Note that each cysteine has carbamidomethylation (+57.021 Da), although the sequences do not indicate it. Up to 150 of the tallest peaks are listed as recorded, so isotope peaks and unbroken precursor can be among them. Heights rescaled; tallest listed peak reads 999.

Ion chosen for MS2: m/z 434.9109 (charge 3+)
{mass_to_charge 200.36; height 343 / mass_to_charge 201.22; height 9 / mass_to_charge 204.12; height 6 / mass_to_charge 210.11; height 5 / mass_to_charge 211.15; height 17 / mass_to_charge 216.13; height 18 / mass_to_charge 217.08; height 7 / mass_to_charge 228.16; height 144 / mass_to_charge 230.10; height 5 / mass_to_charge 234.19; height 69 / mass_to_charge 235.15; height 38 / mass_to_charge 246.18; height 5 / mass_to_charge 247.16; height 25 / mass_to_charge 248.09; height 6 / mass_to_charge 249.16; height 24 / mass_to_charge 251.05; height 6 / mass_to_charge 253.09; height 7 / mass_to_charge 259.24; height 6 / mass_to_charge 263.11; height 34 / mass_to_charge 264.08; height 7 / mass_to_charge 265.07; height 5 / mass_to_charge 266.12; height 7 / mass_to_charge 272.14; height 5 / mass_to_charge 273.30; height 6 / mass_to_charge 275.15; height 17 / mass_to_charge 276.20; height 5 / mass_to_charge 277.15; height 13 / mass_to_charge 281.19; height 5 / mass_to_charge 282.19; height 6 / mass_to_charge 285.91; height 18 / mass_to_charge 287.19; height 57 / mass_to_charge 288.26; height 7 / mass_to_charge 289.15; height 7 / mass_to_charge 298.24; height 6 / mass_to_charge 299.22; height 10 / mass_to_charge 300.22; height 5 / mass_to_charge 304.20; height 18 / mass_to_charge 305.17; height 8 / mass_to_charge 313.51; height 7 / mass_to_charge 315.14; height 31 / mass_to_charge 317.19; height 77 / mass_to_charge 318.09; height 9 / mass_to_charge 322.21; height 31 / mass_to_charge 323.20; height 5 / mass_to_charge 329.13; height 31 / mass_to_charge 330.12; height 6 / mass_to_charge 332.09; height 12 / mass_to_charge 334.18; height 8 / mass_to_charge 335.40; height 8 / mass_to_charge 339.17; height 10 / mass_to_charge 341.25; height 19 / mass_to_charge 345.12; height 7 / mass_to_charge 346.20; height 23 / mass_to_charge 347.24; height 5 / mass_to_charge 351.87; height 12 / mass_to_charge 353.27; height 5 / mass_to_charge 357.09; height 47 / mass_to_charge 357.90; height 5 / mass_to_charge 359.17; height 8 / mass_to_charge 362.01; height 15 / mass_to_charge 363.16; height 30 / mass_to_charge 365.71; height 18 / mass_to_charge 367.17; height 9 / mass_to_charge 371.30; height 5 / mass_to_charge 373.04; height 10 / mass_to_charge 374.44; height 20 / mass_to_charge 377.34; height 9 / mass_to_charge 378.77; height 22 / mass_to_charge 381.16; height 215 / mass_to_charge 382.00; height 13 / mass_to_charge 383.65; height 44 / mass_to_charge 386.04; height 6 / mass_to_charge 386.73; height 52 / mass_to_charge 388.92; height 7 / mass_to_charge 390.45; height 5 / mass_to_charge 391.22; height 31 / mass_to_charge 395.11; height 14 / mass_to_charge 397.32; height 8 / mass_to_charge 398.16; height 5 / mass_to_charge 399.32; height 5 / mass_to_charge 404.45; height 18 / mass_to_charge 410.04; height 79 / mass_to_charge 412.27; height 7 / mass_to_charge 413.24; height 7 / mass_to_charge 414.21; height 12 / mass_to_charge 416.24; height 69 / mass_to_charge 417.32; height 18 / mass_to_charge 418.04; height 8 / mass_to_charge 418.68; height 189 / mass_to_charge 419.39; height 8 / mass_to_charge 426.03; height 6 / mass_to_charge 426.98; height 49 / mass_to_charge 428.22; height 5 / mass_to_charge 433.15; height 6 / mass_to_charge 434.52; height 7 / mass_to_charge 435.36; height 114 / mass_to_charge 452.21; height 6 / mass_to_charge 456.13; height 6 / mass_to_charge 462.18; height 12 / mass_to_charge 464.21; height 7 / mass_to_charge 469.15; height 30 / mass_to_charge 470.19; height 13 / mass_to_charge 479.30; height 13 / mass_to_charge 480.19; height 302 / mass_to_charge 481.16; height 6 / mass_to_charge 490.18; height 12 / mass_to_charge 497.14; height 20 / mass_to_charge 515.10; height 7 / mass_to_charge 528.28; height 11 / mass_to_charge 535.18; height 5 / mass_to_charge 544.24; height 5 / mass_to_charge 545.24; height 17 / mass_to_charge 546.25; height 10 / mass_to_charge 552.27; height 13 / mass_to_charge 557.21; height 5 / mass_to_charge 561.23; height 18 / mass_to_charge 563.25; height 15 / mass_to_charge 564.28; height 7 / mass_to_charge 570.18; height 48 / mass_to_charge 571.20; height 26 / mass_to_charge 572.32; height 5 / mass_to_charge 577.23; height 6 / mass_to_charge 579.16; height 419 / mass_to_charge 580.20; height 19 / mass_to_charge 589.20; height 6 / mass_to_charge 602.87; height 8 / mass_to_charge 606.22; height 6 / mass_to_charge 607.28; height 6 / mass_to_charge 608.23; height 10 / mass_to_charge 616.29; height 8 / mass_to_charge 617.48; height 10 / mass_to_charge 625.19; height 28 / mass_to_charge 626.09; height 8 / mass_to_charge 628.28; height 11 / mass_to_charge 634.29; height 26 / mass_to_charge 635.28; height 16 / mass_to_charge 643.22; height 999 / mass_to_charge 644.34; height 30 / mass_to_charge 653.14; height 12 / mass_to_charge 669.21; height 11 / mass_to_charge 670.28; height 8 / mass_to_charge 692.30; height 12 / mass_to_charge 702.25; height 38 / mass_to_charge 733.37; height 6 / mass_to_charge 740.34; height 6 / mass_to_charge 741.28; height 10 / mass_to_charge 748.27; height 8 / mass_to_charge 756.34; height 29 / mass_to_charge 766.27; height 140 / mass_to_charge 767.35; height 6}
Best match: KFTSVAVTGAHGK (0.90)
PTMs: none
Calculated mass: 1301.7092 Da
Matched intensity: 10%
Bonds covered: 3 of 12
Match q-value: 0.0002
Organism: Bacillus subtilis
Observed mass: 1301.711 Da
Fragment ions: {"469.15": "y5", "634.29": "b6", "579.16": "b12^2+", "470.19": "y5 iso1"}

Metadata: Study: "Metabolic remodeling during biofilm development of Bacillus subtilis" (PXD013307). Origin (species): Bacillus subtilis subsp. subtilis NCIB 3610 = ATCC 6051 = DSM 10. Sample conditions: strain: NCIB 3610; material: pellicle biofilm cells; time: 32 h. Protein digestion was performed with trypsin. Which fragmentation method? HCD. The fragment scans are low resolution (about ±0.5 m/z).